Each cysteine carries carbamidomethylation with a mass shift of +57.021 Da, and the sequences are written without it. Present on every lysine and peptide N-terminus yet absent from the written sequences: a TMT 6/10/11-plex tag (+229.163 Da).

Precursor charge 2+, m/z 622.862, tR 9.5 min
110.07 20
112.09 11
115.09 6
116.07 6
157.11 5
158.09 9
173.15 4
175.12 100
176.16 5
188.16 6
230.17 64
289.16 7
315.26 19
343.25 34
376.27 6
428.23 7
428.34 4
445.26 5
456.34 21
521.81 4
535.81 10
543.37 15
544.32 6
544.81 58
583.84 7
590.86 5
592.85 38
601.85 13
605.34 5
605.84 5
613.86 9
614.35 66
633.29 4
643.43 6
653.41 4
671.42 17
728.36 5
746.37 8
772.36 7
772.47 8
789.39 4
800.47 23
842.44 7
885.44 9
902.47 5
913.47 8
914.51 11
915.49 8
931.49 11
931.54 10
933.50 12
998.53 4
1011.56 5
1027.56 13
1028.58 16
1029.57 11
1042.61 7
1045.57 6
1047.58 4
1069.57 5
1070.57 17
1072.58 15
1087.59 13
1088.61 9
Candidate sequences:
1. LLSQENRR, 0.99
Modified residues: only the fixed ones; Elemental formula: C49[13C]4H94N17[15N]O16; Matched intensity: 54%; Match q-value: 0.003
Peak labels:
110.07 20 n/a
112.09 11 imm R-NH3
115.09 6 n/a
116.07 6 n/a
157.11 5 y_1-H2O
158.09 9 y_1-NH3
173.15 4 n/a
175.12 100 y_1
176.16 5 n/a
188.16 6 n/a
230.17 64 cleaved tag
289.16 7 n/a
315.26 19 a_1
343.25 34 b_1
376.27 6 n/a
428.23 7 y_3-NH3
428.34 4 a_2
445.26 5 y_3
456.34 21 b_2
521.81 4 n/a
535.81 10 b_7 2+
543.37 15 b_3
544.32 6 n/a
544.81 58 n/a
583.84 7 n/a
590.86 5 n/a
592.85 38 n/a
601.85 13 n/a
605.34 5 n/a
605.84 5 n/a
613.86 9 p-H2O 2+
614.35 66 p-NH3 2+
633.29 4 n/a
643.43 6 a_4
653.41 4 b_4-H2O
671.42 17 b_4
728.36 5 n/a
746.37 8 n/a
772.36 7 y_6-NH3
772.47 8 a_5
789.39 4 y_6
800.47 23 b_5
842.44 7 n/a
885.44 9 y_7-NH3
902.47 5 y_7
913.47 8 n/a
914.51 11 b_6
915.49 8 n/a
931.49 11 n/a
931.54 10 n/a
933.50 12 n/a
998.53 4 n/a
1011.56 5 n/a
1027.56 13 n/a
1028.58 16 n/a
1029.57 11 n/a
1042.61 7 n/a
1045.57 6 n/a
1047.58 4 n/a
1069.57 5 n/a
1070.57 17 n/a
1072.58 15 n/a
1087.59 13 n/a
1088.61 9 n/a

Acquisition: Protein digestion was performed with trypsin. These are HCD spectra.